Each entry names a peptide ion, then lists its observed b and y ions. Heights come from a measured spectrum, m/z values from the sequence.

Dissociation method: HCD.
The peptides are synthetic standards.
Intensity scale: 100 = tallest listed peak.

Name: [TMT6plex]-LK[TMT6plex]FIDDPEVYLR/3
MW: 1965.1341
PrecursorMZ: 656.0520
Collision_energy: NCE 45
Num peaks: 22
175.119 53 y1
288.203 6 y2
343.254 18 b1
350.760 14 b2++
424.294 13 b3++
451.266 7 y3
480.836 5 b4++
538.349 22 b5++
550.335 19 y4
595.863 59 b6++
644.389 6 b7++
679.377 3 y5
700.512 3 b2
708.911 11 b8++
776.430 100 y6
847.581 2 b3
891.457 6 y7
1006.484 2 y8
1075.692 2 b5
1119.568 2 y9
1190.719 4 b6
1266.636 1 y10

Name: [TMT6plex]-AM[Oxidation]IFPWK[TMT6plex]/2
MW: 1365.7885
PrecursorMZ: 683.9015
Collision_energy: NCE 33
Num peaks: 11
301.207 27 b1
376.276 38 y1
448.243 18 b2
561.327 20 b3
562.355 9 y2
659.408 100 y3
708.395 29 b4
806.476 31 y4
919.560 7 y5
991.527 2 b6
1066.596 3 y6

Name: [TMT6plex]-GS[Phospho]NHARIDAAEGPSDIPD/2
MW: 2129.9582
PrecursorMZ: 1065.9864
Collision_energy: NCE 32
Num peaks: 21
231.098 37 y2
287.192 4 b1
344.182 5 y3
454.190 5 b2
568.233 1 b3
616.293 2 b9++
643.293 3 y6
651.811 4 b10++
700.315 5 y7
716.333 12 b11++
744.843 6 b12++
776.329 2 b5
793.370 2 b13++
894.399 100 b15++
932.430 2 b6
950.941 39 b16++
971.432 1 y10
999.468 4 b17++
1045.514 2 b7
1160.541 4 b8
1431.658 1 b11